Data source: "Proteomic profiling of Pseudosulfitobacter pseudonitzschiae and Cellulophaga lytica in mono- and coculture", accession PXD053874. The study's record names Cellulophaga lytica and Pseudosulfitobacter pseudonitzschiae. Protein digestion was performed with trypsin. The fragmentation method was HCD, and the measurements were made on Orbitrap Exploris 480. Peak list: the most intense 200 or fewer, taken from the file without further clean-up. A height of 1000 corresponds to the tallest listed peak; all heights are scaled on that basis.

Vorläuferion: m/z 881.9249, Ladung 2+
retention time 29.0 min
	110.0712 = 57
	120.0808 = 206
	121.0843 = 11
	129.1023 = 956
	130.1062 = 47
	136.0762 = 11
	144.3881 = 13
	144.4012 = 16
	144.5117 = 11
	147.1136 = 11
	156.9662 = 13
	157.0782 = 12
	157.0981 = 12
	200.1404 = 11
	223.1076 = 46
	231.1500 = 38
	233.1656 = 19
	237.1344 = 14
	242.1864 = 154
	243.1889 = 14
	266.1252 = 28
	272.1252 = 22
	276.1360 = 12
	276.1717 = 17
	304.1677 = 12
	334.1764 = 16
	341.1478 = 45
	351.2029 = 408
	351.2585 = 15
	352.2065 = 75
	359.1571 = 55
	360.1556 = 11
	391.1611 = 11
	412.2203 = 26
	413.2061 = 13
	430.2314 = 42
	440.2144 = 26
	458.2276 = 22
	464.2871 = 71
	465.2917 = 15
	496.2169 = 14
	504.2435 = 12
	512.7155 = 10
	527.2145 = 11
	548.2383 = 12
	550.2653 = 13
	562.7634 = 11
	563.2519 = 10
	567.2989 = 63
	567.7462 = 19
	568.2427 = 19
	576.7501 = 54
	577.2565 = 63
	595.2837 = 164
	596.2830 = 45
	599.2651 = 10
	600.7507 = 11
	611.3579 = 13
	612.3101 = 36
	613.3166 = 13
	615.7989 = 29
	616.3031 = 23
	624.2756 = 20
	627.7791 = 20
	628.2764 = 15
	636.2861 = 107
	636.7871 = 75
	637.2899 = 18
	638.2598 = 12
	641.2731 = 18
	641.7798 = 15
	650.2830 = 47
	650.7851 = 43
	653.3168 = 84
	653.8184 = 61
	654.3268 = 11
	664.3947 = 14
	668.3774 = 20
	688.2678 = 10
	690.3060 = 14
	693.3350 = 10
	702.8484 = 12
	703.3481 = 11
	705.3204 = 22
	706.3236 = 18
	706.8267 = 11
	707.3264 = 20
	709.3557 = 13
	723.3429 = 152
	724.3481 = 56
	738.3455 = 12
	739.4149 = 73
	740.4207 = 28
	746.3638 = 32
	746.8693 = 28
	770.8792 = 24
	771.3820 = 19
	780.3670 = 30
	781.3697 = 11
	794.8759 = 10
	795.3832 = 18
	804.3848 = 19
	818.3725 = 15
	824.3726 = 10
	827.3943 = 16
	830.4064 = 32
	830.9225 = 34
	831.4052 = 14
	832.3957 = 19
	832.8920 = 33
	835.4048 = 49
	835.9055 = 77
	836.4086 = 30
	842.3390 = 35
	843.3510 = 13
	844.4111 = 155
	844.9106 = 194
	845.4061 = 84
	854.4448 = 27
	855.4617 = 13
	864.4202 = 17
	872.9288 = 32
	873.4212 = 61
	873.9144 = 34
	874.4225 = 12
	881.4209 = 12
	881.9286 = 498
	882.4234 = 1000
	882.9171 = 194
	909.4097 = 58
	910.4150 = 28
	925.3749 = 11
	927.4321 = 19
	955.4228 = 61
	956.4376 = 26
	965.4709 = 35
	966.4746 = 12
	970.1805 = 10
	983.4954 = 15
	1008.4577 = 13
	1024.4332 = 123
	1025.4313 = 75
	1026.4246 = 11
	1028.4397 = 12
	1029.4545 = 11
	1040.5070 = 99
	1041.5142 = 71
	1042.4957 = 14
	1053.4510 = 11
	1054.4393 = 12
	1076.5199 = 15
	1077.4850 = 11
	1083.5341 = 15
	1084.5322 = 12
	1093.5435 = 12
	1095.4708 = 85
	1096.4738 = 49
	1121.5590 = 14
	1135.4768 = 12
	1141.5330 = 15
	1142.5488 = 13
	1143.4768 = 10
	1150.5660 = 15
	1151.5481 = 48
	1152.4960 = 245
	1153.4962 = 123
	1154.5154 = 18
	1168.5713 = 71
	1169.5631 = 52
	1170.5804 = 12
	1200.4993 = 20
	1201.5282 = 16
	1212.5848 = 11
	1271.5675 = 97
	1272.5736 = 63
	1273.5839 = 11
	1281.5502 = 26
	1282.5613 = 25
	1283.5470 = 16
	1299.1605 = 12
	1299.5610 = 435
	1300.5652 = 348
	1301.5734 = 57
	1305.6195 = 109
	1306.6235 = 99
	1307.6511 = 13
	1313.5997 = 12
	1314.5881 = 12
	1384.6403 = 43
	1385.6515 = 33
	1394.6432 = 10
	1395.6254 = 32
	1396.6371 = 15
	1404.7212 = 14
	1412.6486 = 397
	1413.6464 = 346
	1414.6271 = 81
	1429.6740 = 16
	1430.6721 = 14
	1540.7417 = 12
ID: VGDSVHQGEDAGFIKFG
Match probability: 0.99
Modified residues: none
Theoretical neutral mass: 1761.8322 Da
Mass error: +1.7 ppm
Backbone bonds with an ion: 16 of 16
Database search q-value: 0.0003
Taxon: Cellulophaga lytica
Precursor neutral mass: 1761.835 Da
Stretches of unproven order: none
Ions assigned:
110.0712	imm(H)
120.0808	imm(F)
121.0843	imm(F) isotope
129.1023	a2+
130.1062	a2+ isotope
157.0981	b2+
223.1076	y2+
237.1344	int. VH
242.1864	int. IK
243.1889	int. IK isotope
266.1252	int. HQ
272.1252	b3+
276.1360	int. AGF
276.1717	int. KF
334.1764	y3-NH3+
341.1478	b4-H2O+
351.2029	y3+
352.2065	y3+ isotope
359.1571	b4+
391.1611	int. DAGF
430.2314	a5+
440.2144	b5-H2O+
458.2276	b5+
464.2871	y4+
465.2917	y4+ isotope
512.7155	b10++
548.2383	b11++
567.7462	b12-H2O++
568.2427	b12-NH3++
576.7501	b12++
577.2565	b12++ isotope
595.2837	b6+
596.2830	b6+ isotope
611.3579	y5+
641.2731	b13-H2O++
641.7798	b13-H2O++ isotope
650.2830	b13++
650.7851	b13++ isotope
653.3168	y12++
653.8184	y12++ isotope
668.3774	y6+
702.8484	y13++
703.3481	y13++ isotope
723.3429	b7+
724.3481	b7+ isotope
739.4149	y7+
740.4207	y7+ isotope
746.3638	y14++
746.8693	y14++ isotope
770.8792	b15++
771.3820	b15++ isotope
780.3670	b8+
781.3697	b8+ isotope
794.8759	y15-H2O++
795.3832	y15-H2O++ isotope
832.3957	y16++
832.8920	y16++ isotope
835.4048	b16-H2O++
835.9055	b16-NH3++
836.4086	b16-NH3++ isotope
844.4111	b16++
844.9106	b16++ isotope
845.4061	b16++ 2nd isotope
854.4448	y8+
872.9288	p-H2O++
873.4212	p-NH3++
881.9286	p++
882.4234	p++ isotope
882.9171	p++ 2nd isotope
909.4097	b9+
910.4150	b9+ isotope
965.4709	y9-H2O+
966.4746	y9-H2O+ isotope
983.4954	y9+
1024.4332	b10+
1025.4313	b10+ isotope
1040.5070	y10+
1041.5142	y10+ isotope
1095.4708	b11+
1096.4738	b11+ isotope
1135.4768	b12-NH3+
1150.5660	y11-H2O+
1151.5481	y11-NH3+
1152.4960	b12+
1153.4962	b12+ isotope
1168.5713	y11+
1271.5675	a13+
1272.5736	a13+ isotope
1273.5839	a13+ 2nd isotope
1281.5502	b13-H2O+
1282.5613	b13-H2O+ isotope
1299.5610	b13+
1300.5652	b13+ isotope
1301.5734	b13+ 2nd isotope
1305.6195	y12+
1306.6235	y12+ isotope
1394.6432	b14-H2O+
1395.6254	b14-NH3+
1396.6371	b14-NH3+ isotope
1412.6486	b14+
1413.6464	b14+ isotope
1540.7417	b15+